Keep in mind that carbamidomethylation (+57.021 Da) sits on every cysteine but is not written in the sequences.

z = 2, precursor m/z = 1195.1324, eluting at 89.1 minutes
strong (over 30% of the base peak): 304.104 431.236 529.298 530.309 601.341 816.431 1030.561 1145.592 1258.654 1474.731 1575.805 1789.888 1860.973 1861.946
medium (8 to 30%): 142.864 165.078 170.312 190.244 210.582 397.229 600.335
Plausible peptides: {"LSTQVATLTSELDTLNTAVQQR": "confident"}
Calculated monoisotopic mass: 2388.2496 Da | Precursor error: +0.3 ppm | Explained intensity: 62% | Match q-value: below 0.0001 | Order not shown by the fragments: L1-V5, T7-L8, S10-L12, T14-L15, N16-T17, Q20-R22
Peaks accounted for: 431.236 = y3, 530.309 = y4, 601.341 = y5, 816.431 = y7, 1030.561 = y9, 1145.592 = y10, 1474.731 = y13, 1575.805 = y14, 1860.973 = y17, 529.298 = b5, 600.335 = b6

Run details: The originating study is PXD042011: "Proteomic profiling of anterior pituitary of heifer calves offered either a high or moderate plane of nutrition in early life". This sample is of Bos taurus origin. Experimental condition: material: anterior pituitary; time: 21 weeks of age. The peptides come from proteins digested with trypsin. The measurements used Q Exactive HF as the mass spectrometer and HCD for fragmentation.